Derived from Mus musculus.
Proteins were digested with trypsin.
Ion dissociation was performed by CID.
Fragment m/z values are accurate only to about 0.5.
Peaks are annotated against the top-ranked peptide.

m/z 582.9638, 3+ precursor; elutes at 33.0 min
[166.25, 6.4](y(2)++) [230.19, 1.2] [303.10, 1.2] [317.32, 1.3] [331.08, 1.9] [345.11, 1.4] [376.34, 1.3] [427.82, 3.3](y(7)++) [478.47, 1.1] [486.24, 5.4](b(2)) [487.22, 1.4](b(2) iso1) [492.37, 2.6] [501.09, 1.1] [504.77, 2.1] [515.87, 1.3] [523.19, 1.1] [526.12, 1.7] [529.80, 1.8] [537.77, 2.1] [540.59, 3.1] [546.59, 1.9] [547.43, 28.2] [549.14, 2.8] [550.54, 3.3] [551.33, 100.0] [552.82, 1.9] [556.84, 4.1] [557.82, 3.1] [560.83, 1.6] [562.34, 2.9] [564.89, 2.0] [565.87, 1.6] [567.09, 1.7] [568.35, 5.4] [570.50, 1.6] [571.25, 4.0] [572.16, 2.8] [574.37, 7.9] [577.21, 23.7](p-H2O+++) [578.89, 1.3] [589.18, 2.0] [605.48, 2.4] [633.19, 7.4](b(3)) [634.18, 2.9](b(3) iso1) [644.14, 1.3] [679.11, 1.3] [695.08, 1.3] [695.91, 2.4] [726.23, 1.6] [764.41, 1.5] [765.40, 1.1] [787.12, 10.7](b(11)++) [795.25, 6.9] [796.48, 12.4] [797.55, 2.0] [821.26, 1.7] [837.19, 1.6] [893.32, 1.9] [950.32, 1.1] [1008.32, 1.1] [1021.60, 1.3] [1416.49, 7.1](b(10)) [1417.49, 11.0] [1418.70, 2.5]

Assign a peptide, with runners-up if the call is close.
[+229.1629]-QQFPYGTSYDRR (99%)

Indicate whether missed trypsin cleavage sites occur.
Missed cleavage count: 1; located after R11.